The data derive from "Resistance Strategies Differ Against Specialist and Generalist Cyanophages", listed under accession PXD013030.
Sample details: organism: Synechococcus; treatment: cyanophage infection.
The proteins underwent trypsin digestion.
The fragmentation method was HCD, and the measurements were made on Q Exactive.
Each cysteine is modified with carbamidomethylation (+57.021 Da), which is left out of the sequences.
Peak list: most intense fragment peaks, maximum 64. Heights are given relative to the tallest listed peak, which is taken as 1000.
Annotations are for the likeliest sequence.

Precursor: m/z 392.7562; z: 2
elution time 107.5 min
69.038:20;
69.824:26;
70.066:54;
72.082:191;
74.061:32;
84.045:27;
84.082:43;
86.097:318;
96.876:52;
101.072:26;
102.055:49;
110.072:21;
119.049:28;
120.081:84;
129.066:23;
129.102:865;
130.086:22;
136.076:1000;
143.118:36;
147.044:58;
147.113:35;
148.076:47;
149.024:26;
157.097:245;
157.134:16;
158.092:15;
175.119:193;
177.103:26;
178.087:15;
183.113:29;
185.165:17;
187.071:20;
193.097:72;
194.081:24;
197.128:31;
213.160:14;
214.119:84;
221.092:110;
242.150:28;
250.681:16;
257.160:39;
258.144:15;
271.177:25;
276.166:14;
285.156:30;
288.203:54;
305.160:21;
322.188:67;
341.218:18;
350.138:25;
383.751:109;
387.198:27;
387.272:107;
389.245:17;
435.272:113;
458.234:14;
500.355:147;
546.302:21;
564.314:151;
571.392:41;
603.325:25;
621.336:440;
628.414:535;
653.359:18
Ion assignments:
175.119,y1+
288.203,y2+
387.272,y3+
500.355,y4+
250.681,y4++
571.392,y5+
628.414,y6+
157.097,b2+
214.119,b3+
285.156,b4+
158.092,y1-NH3+
271.177,y2-NH3+
129.102,a2+
257.160,a4+
383.751,precursor-H2O++
101.072,internal-GA-CO
129.066,internal-GA
185.165,internal-LV-CO
213.160,internal-LV
242.150,internal-GAL
341.218,internal-VGAL
72.082,imm(V)
86.097,imm(L/I)
First choice: GVGALVIR (confidence 99%)
Mods: none | Matched intensity: 51% | Bond coverage: 6 of 7 | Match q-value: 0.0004 | Measured neutral mass: 783.498 Da | Order not fixed by the main ion series: G1-V2